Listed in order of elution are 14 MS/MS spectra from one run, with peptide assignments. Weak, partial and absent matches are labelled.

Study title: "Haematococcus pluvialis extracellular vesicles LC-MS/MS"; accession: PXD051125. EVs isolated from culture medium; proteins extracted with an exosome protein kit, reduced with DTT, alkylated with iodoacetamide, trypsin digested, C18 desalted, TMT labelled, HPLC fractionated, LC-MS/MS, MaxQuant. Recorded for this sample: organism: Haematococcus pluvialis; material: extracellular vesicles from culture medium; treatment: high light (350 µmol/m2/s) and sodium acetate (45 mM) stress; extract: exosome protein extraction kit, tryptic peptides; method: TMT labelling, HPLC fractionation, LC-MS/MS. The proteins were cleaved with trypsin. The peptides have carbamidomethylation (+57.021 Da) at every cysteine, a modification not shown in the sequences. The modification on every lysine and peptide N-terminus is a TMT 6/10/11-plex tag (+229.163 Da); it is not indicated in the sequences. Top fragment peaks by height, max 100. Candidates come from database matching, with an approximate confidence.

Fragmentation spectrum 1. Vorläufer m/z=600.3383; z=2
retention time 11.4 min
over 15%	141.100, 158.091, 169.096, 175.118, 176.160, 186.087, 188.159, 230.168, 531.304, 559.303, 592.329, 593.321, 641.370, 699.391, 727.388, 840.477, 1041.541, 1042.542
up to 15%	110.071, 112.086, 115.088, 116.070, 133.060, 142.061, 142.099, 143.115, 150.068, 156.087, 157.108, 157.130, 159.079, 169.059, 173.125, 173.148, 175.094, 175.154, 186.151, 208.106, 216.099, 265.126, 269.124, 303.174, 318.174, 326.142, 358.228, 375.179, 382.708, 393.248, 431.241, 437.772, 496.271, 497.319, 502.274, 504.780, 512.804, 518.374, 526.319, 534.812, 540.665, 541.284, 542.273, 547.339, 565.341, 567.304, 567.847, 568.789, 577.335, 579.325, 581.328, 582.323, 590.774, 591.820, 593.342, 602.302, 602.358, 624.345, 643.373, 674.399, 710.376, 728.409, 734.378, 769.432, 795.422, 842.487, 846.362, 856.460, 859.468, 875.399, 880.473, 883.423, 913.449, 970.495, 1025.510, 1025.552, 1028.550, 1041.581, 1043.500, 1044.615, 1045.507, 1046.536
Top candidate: NSQPALGQR - 90%
Elemental formula: C47[13C]4H87N16[15N]O16; Explained intensity: 37%; Bonds covered: 7 of 8; Measured neutral mass: 1198.662 Da
Peak assignments: 112.086 imm(R-NH3), 157.108 y1-H2O, 158.091 y1-NH3, 175.118 y1, 230.168 intact tag, 303.174 y2, 431.241 b2, 531.304 a3, 541.284 b3-H2O, 542.273 b3-NH3, 559.303 b3, 591.820 precursor-NH3++, 624.345 y6-NH3, 641.370 y6, 699.391 a5, 710.376 b5-NH3, 727.388 b5, 769.432 y7, 840.477 b6, 856.460 y8, 880.473 b7-NH3, 1025.552 b8

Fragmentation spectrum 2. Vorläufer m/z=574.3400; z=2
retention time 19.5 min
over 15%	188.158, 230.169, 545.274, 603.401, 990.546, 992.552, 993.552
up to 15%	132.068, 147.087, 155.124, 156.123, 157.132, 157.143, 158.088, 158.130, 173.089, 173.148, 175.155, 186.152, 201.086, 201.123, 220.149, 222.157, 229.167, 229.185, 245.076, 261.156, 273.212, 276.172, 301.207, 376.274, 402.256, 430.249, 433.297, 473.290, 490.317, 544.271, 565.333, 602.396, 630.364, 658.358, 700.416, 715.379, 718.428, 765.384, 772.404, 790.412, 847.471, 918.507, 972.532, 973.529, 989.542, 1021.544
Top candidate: AEEVGGK - 60%
Measured neutral mass: 1146.665 Da
Peak assignments: 230.169 intact tag, 273.212 a1, 301.207 b1, 376.274 y1, 402.256 a2, 430.249 b2, 433.297 y2, 473.290 y3-NH3, 490.317 y3, 565.333 precursor-H2O++, 630.364 a4, 658.358 b4, 700.416 y5-H2O, 715.379 b5, 718.428 y5, 772.404 b6, 847.471 y6

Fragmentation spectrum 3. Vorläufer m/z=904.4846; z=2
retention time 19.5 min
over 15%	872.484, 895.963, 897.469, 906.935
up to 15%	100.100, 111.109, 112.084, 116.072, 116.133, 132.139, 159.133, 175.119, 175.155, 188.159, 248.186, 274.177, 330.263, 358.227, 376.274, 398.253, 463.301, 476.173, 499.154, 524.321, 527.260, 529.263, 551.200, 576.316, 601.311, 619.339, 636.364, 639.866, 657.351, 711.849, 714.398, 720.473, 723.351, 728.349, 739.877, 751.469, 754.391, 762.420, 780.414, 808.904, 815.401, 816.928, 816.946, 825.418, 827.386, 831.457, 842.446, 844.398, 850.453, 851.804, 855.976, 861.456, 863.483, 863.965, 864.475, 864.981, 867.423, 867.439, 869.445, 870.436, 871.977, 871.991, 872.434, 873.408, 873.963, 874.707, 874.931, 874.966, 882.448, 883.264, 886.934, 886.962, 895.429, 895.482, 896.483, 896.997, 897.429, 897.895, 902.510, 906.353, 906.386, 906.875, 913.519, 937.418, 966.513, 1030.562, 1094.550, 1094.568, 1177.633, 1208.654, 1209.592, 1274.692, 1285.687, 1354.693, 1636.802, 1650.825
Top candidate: NEQIQVM(ox)QESK - 65%
Measured neutral mass: 1806.955 Da
Peak assignments: 376.274 y1, 463.301 y2, 601.311 b3, 714.398 b4, 825.418 b5-NH3, 842.446 b5, 867.439 y5, 872.484 precursor-CH4SO++, 895.482 precursor-H2O++, 895.963 precursor-NH3++, 902.510 y6-CH4SO, 966.513 y6, 1030.562 y7-CH4SO, 1094.568 y7

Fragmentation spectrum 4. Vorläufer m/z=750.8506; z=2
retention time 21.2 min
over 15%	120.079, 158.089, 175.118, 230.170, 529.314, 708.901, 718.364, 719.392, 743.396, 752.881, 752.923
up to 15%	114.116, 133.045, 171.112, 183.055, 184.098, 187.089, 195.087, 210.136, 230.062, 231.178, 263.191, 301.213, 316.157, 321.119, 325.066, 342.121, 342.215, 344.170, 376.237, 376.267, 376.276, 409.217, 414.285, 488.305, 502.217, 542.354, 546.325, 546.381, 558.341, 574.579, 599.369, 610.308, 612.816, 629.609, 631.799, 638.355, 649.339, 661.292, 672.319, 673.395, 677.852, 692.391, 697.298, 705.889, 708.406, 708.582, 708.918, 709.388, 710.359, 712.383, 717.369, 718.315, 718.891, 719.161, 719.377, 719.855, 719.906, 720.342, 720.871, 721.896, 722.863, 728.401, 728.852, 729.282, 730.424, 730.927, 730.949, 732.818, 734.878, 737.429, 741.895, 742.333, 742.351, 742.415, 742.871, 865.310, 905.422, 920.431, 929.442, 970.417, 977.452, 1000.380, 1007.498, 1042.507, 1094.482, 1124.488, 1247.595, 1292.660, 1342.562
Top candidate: ALSGSCDGDSFR - 75%
Measured neutral mass: 1499.687 Da
Peak assignments: 120.079 imm(F), 158.089 y1-NH3, 175.118 y1, 230.170 intact tag, 409.217 y3, 414.285 b2, 558.341 b4, 742.333 precursor-NH3++, 920.431 b7, 977.452 b8, 1000.380 y9

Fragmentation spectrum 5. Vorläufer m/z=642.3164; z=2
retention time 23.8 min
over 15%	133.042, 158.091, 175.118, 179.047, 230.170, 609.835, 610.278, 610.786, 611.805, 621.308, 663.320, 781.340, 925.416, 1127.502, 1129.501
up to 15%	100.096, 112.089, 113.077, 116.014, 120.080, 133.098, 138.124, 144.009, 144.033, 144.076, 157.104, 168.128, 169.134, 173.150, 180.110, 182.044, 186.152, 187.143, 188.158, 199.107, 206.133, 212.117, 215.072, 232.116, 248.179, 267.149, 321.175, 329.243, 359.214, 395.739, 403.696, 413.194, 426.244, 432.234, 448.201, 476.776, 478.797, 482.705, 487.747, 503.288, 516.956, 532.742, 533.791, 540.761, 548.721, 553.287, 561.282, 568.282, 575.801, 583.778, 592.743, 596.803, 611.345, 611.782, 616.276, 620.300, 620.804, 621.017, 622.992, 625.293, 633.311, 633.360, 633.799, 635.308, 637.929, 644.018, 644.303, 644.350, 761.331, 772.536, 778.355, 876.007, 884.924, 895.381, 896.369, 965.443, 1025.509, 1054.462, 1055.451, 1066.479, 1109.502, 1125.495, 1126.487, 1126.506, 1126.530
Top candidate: EFDCNLTR - 75%
Measured neutral mass: 1282.618 Da
Peak assignments: 120.080 imm(F), 133.042 imm(C(cam)), 158.091 y1-NH3, 175.118 y1, 230.170 intact tag, 359.214 b1, 503.288 y4, 621.308 b3, 633.311 precursor-H2O++, 633.799 precursor-NH3++, 663.320 y5, 761.331 y6-NH3, 778.355 y6, 781.340 b4, 895.381 b5, 925.416 y7, 1109.502 b7

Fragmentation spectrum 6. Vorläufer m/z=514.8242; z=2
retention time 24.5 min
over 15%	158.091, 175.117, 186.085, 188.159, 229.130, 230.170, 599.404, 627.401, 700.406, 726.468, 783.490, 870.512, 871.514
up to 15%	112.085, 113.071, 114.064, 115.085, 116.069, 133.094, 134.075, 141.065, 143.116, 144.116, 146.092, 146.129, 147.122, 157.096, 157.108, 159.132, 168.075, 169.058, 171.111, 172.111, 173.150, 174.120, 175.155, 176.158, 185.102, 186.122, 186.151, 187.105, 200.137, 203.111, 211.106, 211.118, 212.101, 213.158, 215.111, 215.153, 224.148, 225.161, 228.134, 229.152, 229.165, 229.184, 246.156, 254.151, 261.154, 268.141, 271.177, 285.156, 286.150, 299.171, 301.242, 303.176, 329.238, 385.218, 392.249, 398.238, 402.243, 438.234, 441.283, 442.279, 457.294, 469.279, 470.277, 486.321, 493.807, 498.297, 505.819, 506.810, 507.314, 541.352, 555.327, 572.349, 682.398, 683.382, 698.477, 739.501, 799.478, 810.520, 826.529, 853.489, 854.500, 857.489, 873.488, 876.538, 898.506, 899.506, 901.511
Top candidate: VQGLVGAR - 80%
Measured neutral mass: 1027.634 Da
Peak assignments: 112.085 imm(R-NH3), 157.108 y1-H2O, 158.091 y1-NH3, 175.117 y1, 228.134 int(VGA), 229.130 y2-NH3, 230.170 intact tag, 246.156 y2, 286.150 y3-NH3, 299.171 int(QGL), 301.242 a1, 303.176 y3, 329.238 b1, 385.218 y4-NH3, 398.238 int(QGLV), 402.243 y4, 457.294 b2, 486.321 a3, 498.297 y5-NH3, 505.819 precursor-H2O++, 555.327 y6-NH3, 572.349 y6, 599.404 a4, 627.401 b4, 683.382 y7-NH3, 698.477 a5, 700.406 y7, 726.468 b5, 783.490 b6

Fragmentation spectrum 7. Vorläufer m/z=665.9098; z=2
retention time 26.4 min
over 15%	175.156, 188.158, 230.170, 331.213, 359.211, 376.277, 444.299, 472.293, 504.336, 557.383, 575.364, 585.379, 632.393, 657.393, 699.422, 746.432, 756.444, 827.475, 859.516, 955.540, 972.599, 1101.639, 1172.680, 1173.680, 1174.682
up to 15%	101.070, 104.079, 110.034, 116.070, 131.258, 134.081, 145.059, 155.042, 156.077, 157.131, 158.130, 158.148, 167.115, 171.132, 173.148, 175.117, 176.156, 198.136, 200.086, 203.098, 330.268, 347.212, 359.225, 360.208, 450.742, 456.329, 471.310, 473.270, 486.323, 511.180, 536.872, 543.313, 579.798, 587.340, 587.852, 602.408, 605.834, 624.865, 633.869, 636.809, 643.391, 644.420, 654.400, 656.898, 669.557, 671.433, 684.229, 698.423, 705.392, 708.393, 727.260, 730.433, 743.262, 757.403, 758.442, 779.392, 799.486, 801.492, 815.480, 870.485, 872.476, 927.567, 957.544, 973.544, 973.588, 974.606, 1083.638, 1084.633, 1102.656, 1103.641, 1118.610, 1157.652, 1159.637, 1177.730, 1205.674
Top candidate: ELLNGAQK - 95%
Elemental formula: C53[13C]8H105N13[15N]2O17; Explained intensity: 58%; Bonds covered: 7 of 7; Measured neutral mass: 1329.805 Da
Peak assignments: 101.070 imm(Q), 230.170 intact tag, 331.213 a1, 359.211 b1, 376.277 y1, 444.299 a2, 472.293 b2, 486.323 y2-H2O, 504.336 y2, 557.383 a3, 575.364 y3, 585.379 b3, 632.393 y4, 656.898 precursor-H2O++, 657.393 precursor-NH3++, 699.422 b4, 746.432 y5, 756.444 b5, 799.486 a6, 827.475 b6, 859.516 y6, 955.540 b7, 972.599 y7

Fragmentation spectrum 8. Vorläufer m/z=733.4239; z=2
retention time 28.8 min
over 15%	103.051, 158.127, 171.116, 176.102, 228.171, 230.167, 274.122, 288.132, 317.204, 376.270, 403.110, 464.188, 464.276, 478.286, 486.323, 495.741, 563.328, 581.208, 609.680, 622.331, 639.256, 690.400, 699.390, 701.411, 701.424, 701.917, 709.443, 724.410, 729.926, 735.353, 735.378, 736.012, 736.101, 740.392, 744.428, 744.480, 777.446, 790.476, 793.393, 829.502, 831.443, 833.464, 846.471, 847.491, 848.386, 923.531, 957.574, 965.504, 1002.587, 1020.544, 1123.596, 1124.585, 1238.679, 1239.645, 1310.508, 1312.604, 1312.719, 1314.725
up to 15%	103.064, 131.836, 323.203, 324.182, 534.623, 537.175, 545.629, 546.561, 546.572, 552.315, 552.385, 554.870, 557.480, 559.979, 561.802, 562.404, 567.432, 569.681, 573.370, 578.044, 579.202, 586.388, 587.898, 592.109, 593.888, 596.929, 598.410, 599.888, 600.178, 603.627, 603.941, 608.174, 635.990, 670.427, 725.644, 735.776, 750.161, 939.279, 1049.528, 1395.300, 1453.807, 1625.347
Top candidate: not identified
Measured neutral mass: 1464.833 Da

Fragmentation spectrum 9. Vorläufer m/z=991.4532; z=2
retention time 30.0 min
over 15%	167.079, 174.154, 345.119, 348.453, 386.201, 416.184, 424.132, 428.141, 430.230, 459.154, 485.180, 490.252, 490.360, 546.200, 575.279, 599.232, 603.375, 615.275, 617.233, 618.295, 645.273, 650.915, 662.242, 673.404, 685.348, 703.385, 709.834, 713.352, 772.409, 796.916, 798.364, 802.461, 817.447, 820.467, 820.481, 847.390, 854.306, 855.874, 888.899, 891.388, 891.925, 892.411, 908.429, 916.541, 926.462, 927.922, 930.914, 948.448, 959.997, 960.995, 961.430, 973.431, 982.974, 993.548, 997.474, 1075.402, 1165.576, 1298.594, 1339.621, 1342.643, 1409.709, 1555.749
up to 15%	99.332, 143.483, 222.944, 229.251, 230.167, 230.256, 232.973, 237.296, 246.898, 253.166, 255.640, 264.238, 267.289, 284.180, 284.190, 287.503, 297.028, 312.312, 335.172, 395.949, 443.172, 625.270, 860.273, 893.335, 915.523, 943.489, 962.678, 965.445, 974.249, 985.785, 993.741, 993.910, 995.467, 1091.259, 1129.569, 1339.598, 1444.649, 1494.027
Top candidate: no peptide assigned
Measured neutral mass: 1980.892 Da

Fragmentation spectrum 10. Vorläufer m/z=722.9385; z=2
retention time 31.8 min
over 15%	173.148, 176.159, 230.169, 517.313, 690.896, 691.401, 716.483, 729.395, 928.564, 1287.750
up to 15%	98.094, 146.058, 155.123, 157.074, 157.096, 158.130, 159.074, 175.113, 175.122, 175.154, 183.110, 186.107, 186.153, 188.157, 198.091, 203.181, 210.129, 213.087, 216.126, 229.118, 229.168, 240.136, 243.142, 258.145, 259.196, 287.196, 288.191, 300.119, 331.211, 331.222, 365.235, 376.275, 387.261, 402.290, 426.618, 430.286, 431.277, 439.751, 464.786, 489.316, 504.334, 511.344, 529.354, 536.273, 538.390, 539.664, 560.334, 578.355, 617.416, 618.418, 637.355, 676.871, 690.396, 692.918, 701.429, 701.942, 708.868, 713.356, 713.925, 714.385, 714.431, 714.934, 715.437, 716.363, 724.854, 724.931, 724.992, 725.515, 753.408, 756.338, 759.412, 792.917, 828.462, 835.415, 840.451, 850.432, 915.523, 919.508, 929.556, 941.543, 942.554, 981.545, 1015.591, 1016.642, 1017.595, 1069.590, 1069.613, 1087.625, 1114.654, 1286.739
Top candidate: TVSPDVLQK - 90%
Elemental formula: C59[13C]8H115N13[15N]2O19; Explained intensity: 36%; Bonds covered: 7 of 8; Measured neutral mass: 1443.862 Da
Peak assignments: 230.169 intact tag, 300.119 int(SPD), 376.275 y1, 402.290 a2, 430.286 b2, 464.786 y6++, 489.316 a3, 504.334 y2, 517.313 b3, 617.416 y3, 713.925 precursor-H2O++, 714.431 precursor-NH3++, 714.934 precursor-NH3++ isotope, 715.437 precursor-NH3++ 2nd isotope, 716.483 y4, 729.395 b5, 828.462 b6, 928.564 y6, 941.543 b7, 1015.591 y7, 1069.613 b8, 1114.654 y8

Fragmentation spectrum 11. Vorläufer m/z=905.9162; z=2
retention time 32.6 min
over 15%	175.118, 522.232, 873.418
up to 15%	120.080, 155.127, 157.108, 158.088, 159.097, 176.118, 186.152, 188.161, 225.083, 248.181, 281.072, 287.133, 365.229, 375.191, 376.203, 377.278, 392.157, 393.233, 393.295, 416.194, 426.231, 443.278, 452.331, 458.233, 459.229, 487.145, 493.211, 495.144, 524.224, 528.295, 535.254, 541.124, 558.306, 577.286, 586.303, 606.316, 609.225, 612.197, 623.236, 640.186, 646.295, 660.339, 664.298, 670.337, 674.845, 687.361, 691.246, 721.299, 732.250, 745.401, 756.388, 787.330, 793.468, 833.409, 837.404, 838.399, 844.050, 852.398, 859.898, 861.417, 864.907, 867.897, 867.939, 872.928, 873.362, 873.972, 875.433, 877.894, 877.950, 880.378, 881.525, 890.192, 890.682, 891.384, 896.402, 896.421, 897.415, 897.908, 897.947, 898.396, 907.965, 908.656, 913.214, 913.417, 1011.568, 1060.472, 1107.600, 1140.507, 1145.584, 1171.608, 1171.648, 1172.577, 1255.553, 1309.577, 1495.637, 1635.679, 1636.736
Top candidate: no confident match
Measured neutral mass: 1809.818 Da

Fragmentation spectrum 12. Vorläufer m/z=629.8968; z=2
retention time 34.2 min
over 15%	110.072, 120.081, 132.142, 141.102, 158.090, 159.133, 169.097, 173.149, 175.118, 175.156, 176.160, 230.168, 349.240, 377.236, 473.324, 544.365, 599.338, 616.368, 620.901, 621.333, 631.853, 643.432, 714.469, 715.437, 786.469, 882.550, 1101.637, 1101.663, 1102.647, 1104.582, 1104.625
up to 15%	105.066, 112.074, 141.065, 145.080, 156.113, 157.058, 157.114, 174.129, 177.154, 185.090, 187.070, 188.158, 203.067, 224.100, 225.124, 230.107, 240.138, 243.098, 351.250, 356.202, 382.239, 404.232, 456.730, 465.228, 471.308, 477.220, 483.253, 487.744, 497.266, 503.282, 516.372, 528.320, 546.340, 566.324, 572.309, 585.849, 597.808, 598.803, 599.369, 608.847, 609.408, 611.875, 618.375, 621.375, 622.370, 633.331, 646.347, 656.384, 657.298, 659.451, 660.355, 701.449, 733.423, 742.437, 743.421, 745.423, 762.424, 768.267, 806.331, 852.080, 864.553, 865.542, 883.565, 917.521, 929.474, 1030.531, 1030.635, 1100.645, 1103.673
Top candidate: FPAAVAPK - 70%
Measured neutral mass: 1257.779 Da
Peak assignments: 120.081 imm(F), 230.168 intact tag, 349.240 a1, 377.236 b1, 473.324 y2, 544.365 y3, 616.368 b4, 620.901 precursor-H2O++, 621.375 precursor-NH3++, 643.432 y4, 714.469 y5, 715.437 b5, 786.469 b6, 865.542 y7-NH3, 882.550 y7

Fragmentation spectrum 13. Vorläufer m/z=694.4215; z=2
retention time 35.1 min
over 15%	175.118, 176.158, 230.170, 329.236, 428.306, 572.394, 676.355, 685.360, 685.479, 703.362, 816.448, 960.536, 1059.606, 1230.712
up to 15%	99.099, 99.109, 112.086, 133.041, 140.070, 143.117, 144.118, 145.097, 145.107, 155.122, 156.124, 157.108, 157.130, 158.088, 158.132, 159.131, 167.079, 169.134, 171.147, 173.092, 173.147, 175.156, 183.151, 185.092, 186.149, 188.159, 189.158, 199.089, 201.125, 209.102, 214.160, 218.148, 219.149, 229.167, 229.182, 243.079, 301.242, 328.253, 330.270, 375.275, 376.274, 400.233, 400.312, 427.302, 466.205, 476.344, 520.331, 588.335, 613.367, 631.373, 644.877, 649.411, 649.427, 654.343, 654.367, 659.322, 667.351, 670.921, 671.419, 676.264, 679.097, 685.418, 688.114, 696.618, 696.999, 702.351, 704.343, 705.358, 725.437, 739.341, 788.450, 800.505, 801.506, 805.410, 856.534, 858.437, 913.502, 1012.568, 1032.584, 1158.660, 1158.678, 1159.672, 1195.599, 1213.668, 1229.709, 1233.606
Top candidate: VVCDIPVK - 95%
Elemental formula: C57[13C]8H112N12[15N]2O16S; Explained intensity: 52%; Bonds covered: 7 of 7; Measured neutral mass: 1386.828 Da
Peak assignments: 133.041 imm(C(cam)), 230.170 intact tag, 301.242 a1, 329.236 b1, 376.274 y1, 400.312 a2, 428.306 b2, 572.394 y3, 588.335 b3, 685.418 precursor-H2O++, 685.479 y4, 703.362 b4, 788.450 a5, 800.505 y5, 801.506 y5 isotope, 816.448 b5, 913.502 b6, 960.536 y6, 1012.568 b7, 1059.606 y7

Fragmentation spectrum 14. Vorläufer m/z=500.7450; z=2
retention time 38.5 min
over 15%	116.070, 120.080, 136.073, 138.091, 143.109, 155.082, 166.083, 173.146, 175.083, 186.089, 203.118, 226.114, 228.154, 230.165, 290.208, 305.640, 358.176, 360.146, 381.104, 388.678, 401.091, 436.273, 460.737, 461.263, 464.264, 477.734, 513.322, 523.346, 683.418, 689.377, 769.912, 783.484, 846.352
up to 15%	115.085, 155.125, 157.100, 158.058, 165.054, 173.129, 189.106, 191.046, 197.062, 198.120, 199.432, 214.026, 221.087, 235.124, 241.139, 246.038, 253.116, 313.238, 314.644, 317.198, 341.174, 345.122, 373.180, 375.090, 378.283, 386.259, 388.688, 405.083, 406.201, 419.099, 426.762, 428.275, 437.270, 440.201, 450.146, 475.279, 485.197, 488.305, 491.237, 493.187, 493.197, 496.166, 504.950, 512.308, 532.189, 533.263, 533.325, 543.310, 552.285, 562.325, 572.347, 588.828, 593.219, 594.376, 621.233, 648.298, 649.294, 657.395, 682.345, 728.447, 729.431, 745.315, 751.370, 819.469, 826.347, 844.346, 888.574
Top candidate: no confident match
Measured neutral mass: 999.475 Da